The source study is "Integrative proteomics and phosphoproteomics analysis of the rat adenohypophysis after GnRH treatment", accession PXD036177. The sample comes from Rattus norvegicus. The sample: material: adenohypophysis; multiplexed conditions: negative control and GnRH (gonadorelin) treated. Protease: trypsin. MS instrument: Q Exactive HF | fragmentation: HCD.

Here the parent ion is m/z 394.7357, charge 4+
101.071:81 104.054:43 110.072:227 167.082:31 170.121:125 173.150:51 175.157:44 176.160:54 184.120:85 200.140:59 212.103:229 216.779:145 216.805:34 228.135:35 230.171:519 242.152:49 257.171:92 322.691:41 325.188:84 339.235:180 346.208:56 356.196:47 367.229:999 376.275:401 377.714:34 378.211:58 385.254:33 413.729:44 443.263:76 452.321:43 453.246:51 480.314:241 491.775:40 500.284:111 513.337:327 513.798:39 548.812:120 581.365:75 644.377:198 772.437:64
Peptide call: (+229.16)-HLPNLQMHK(+229.16) 99%
Elemental formula: C65[13C]8H120N18[15N]2O16S | Calculated monoisotopic mass: 1574.9121 Da | Mass error: +1.0 ppm | From protein: TP53-binding protein 1 (Tp53bp1, F1M842) | Observed mass: 1574.914 Da
Annotated peaks: 367.23 b1 | 230.17 tag ion | 376.28 y1 | 513.34 y2 | 480.31 b2 | 212.10 internal PN | 110.07 immonium H | 644.38 y3 | 339.24 a1 | 548.81 y7 2+ | 500.28 y6 2+ | 257.17 y2 2+ | 184.12 b1 2+ | 325.19 internal LPN | 101.07 immonium Q | 443.26 y5 2+ | 772.44 y4 | 200.14 internal NL-CO | 378.21 y4-NH3 2+ | 346.21 b4 2+ | 453.25 internal PNLQ | 242.15 internal LQ | 356.20 internal NLQ | 452.32 a2 | 104.05 immonium M | 322.69 y3 2+ | 491.78 y6-NH3 2+ | 228.14 internal NL